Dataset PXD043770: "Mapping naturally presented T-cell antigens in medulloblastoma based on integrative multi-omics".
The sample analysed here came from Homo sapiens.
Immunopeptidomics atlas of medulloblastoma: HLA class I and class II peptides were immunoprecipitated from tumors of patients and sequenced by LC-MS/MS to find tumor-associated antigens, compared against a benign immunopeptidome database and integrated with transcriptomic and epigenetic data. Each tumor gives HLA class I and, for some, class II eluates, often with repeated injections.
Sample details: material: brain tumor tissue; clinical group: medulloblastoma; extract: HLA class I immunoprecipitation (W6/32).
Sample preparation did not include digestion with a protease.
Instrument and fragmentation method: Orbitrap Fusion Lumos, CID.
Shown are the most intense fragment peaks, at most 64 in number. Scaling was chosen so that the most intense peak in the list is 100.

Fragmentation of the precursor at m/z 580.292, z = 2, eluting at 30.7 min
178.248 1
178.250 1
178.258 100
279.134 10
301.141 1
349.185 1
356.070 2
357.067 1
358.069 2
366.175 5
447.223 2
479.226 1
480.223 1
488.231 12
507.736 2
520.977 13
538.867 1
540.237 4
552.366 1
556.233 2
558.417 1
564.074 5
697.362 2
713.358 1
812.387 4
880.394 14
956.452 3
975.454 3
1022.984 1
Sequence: AIYDHINEGK (prob. 90%)
Modified residues: none
Calculated mass: 1158.5669 Da
Matched intensity: 15%
Bonds covered: 5 of 9
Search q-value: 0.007
Residues the ladder does not order: A1-I2, H5-I6, N7-E8, G9-K10
Fragment matches: y(6) 2+ = 349.185, y(4) = 447.223, y(8)-H2O 2+ = 479.226, y(8) 2+ = 488.231, y(6) = 697.362, b(6) = 713.358, y(7) = 812.387, b(8) = 956.452, y(8) = 975.454